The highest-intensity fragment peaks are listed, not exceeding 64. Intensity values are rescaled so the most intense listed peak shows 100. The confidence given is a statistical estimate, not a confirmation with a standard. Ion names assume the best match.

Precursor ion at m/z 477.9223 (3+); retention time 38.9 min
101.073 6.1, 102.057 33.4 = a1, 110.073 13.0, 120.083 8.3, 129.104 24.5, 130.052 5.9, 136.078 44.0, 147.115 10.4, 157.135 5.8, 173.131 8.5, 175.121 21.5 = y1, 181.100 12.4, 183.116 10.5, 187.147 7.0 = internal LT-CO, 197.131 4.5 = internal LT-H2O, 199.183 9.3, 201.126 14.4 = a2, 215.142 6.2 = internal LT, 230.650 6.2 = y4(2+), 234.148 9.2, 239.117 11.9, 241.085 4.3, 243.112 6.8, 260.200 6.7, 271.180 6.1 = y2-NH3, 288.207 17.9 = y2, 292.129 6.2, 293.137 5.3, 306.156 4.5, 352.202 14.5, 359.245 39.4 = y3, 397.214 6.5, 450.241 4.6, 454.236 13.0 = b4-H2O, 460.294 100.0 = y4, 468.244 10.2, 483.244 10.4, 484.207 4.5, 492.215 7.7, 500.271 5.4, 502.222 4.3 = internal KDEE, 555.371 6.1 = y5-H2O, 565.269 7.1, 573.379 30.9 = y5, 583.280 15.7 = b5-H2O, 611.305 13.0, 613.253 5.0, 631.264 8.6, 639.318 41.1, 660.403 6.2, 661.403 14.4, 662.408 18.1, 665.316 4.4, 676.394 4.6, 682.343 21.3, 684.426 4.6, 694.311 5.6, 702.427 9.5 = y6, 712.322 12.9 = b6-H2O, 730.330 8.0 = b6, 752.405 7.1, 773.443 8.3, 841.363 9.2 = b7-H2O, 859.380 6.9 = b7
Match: EVKDEEELTALR
Conf.: 99%
Modified residues: none; Formula: C60H102N16O24; Calculated monoisotopic mass: 1430.7253 Da; Intensity explained: 46%; Backbone bonds with an ion: 6 of 11; Precursor neutral mass: 1430.745 Da; Stretches of unproven order: E1-E6
Looks chimeric with: THLMQAIGNAYSK [z=3] - y1 147.115, y2 234.148, b2 239.117, b3 352.202, y3 397.214, b4 483.244, b5 611.305, y6 639.318, b6 682.343, y7 752.405

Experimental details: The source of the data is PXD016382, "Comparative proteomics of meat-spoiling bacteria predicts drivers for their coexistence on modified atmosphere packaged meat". Enzyme: trypsin. The fragmentation method was HCD, and the measurements were made on Q Exactive HF-X.